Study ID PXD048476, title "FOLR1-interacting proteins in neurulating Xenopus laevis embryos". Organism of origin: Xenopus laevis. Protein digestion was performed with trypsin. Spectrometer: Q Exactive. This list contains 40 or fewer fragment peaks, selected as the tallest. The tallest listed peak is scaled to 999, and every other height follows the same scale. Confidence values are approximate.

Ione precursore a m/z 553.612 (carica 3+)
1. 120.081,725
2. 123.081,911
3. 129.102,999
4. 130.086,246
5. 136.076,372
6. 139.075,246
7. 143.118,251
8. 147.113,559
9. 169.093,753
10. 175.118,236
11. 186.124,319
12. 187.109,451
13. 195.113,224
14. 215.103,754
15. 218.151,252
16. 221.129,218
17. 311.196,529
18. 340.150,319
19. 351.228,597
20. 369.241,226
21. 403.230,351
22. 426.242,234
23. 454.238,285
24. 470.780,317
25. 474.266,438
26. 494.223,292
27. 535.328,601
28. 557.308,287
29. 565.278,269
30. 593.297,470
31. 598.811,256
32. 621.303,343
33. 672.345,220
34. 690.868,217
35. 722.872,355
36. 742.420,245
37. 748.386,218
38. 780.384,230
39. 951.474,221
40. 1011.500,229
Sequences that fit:
  VDTFK(cam)YNLM(ox)AGGAAK, highly likely
Modified residues: carbamidomethylation on K5 and oxidation on M9
Calculated mass: 1657.8134 Da
Bond coverage: 10 of 14
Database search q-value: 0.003
Residues the ladder does not order: Y6-L8, G11-A13
Annotation: imm(F) = 120.081; y1-H2O = 129.102; y1-NH3 = 130.086; imm(Y) = 136.076; y1 = 147.113; a2 = 187.109; b2 = 215.103; y2 = 218.151; y5 = 403.230; y6 = 474.266; y7-CH4SO = 557.308; y11^2+ = 598.811; y7 = 621.303; y12^2+ = 672.345; y13-CH4SO^2+ = 690.868; y13^2+ = 722.872; y14-CH4SO^2+ = 748.386; y14^2+ = 780.384; y10 = 1011.500